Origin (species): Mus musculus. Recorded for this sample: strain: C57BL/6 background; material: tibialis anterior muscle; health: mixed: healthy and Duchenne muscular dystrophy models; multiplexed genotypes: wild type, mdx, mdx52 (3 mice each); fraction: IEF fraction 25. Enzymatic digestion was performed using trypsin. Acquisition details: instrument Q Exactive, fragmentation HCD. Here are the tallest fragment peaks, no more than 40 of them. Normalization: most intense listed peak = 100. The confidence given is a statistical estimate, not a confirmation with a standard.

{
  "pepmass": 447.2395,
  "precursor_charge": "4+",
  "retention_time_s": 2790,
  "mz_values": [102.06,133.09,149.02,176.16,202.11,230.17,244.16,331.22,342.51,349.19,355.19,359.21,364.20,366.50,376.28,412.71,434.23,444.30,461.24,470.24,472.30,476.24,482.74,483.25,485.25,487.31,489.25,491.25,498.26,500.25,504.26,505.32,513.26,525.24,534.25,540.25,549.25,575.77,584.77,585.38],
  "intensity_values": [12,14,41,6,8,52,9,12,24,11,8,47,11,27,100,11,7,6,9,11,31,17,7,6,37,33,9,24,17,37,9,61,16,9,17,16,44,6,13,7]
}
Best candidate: [+229.1629]-ELISNASDALEK[+229.1629], carrying a calcium ion in place of two protons (+37.947 Da) at an undetermined site [0.40]
Observed mass: 1784.929 Da
Peak labels:
  102.06 Imm-E
  230.17 whole tag
  244.16 y2-H2O^2+
  331.22 a1
  359.21 b1
  376.28 y1
  412.71 y5-H2O^2+
  444.30 a2
  472.30 b2
  487.31 y2-H2O
  505.32 y2
  549.25 y8-NH3^2+
  585.38 b3